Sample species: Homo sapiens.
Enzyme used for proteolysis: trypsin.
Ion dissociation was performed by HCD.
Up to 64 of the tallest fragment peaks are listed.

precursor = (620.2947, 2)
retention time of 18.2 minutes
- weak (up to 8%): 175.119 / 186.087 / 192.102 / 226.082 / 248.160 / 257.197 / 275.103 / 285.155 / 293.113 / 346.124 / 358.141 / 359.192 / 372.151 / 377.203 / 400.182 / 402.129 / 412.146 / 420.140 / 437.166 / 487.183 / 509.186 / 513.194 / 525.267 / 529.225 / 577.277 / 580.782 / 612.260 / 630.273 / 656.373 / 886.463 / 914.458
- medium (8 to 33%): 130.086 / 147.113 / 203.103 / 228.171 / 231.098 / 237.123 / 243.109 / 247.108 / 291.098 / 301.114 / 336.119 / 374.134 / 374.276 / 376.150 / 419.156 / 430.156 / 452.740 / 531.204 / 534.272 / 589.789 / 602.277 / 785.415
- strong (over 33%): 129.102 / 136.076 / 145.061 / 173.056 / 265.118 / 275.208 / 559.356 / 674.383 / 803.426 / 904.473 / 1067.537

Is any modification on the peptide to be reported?
Yes, this peptide carries carbamylation on the N-terminus.

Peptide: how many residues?
A total of 10 residues.

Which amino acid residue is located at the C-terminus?
That is lysine (K).

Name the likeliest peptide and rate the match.
(+43.01)-EYTEDGQVKK 0.99

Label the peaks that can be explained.
129.102 is y1-H2O | 130.086 is y1-NH3 | 136.076 is imm(Y) | 145.061 is a1 | 147.113 is y1 | 173.056 is b1 | 186.087 is internal GQ | 203.103 is internal TE-CO | 228.171 is internal VK | 231.098 is internal TE | 237.123 is internal YT-CO | 247.108 is internal YT-H2O | 257.197 is y2-H2O | 265.118 is internal YT | 275.208 is y2 | 285.155 is internal GQV | 301.114 is internal DGQ | 336.119 is b2 | 346.124 is internal TED | 374.276 is y3 | 400.182 is internal DGQV | 419.156 is b3-H2O | 430.156 is internal EDGQ | 437.166 is b3 | 452.740 is y8++ | 509.186 is internal YTED | 525.267 is y9-H2O++ | 534.272 is y9++ | 559.356 is y5 | 656.373 is y6-H2O | 674.383 is y6 | 785.415 is y7-H2O | 803.426 is y7 | 886.463 is y8-H2O | 904.473 is y8 | 1067.537 is y9

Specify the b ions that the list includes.
b1, b2 and b3.

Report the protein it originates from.
Transmembrane protein 43 (TMEM43, Q9BTV4), residues 132 to 141.